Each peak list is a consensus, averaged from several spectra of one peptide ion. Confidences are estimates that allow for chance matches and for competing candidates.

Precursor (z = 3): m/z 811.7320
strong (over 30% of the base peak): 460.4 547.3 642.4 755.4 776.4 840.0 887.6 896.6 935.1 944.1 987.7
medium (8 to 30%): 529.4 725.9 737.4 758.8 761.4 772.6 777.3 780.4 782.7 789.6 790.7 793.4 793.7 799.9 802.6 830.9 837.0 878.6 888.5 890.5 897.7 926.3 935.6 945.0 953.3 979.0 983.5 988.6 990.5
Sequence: DTLQAILDIM[+15.9949]NNNAETLSPSEK - 90%
Matched intensity: 65% | Cleavages seen: 10 of 21
Matched peaks:
mz,ion
460.4,y4
547.3,y5
642.4,b6
725.9,y13++
755.4,b7
761.4,y7
772.6,b14++
782.7,y14++
837.0,b15++
840.0,y15++
878.6,b16-H2O++
887.6,b16++
890.5,y8
896.6,y16++
935.1,b17-H2O++
944.1,b17++
953.3,y17++
983.5,b9
987.7,b18++

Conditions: The material is from Schizosaccharomyces pombe. Peptide fragmentation: CID. Fragment tolerance: 0.5 m/z.